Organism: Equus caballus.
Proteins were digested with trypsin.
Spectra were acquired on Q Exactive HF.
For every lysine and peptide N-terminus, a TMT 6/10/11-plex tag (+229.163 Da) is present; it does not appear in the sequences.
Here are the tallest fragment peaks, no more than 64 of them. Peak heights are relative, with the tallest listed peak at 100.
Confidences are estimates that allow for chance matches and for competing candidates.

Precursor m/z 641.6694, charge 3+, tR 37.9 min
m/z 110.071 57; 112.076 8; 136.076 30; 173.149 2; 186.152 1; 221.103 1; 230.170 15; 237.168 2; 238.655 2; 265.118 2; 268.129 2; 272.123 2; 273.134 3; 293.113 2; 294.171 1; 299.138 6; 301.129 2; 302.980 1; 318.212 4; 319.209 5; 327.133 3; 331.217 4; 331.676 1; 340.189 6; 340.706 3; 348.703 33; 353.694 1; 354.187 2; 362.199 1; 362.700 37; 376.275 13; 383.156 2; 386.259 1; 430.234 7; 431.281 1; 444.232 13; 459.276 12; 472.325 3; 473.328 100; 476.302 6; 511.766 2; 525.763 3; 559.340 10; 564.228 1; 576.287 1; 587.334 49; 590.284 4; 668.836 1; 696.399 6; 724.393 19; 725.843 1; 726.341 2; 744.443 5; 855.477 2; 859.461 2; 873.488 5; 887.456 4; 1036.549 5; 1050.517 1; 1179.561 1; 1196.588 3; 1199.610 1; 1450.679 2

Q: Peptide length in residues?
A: The peptide is 11 residues long.

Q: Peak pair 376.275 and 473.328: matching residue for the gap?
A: Between the peaks lies a gap of 97.053, matching proline (P), for which the residue mass is 97.053.

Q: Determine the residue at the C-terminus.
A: Lysine, K.

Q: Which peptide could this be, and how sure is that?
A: TQQHYYERDPK - very high, 99%

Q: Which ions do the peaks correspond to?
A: 376.275 (y1), 473.328 (y2), 237.168 (y2 2+), 331.217 (b1), 459.276 (b2), 587.334 (b3), 724.393 (b4), 362.700 (b4 2+), 887.456 (b5), 444.232 (b5 2+), 1050.517 (b6), 525.763 (b6 2+), 1179.561 (b7), 590.284 (b7 2+), 1450.679 (b9), 725.843 (b9 2+), 353.694 (b4-H2O 2+), 354.187 (b4-NH3 2+), 431.281 (a2), 559.340 (a3), 696.399 (a4), 859.461 (a5), 265.118 (int(YE-CO)), 273.134 (int(HY-CO)), 293.113 (int(YE)), 299.138 (int(YY-CO)), 301.129 (int(HY)), 327.133 (int(YY)), 110.071 (Imm-H), 136.076 (Imm-Y), 230.170 (tag ion), 726.341 (b9 2+ iso1)

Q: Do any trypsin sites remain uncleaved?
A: 1, after R8.

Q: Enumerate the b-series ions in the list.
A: b1, b2, b3, b4, b5, b6, b7 and b9.

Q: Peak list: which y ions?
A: y1 and y2.

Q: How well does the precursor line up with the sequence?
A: Since the calculated m/z is 641.6757, the error works out to -9.8 ppm.